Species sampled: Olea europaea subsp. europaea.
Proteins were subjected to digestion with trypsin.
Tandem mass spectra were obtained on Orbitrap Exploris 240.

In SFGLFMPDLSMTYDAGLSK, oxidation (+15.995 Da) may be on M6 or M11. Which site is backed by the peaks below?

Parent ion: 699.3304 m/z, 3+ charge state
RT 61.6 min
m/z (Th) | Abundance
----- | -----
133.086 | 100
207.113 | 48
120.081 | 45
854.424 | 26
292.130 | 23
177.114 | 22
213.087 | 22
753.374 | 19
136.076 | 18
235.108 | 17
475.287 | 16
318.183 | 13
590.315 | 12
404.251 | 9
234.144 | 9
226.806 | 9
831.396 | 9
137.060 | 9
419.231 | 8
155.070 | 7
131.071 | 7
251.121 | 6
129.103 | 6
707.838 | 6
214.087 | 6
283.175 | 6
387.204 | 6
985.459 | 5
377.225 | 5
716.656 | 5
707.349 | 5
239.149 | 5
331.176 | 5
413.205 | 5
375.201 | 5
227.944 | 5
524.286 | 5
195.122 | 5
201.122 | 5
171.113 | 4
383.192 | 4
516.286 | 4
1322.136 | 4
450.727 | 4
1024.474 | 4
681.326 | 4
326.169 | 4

The signal assigned to y9 at 985.459 and b9 at 1024.474 is compatible with M6 and not with M11. The modification is assigned to M6: SFGLFM[Oxidation]PDLSMTYDAGLSK.

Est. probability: 0.95
Peak labels: 120.081 [F immonium], 129.103 [y1-H2O], 136.076 [Y immonium], 171.113 [internal GL], 201.122 [internal LS], 207.113 [a2], 213.087 [internal PD], 214.087 [internal PD isotope], 234.144 [y2], 235.108 [b2], 292.130 [b3], 318.183 [internal FGL], 326.169 [internal PDL], 387.204 [b4-H2O], 404.251 [y4], 413.205 [internal PDLS], 475.287 [y5], 590.315 [y6], 753.374 [y7], 854.424 [y8], 985.459 [y9], 1024.474 [b9]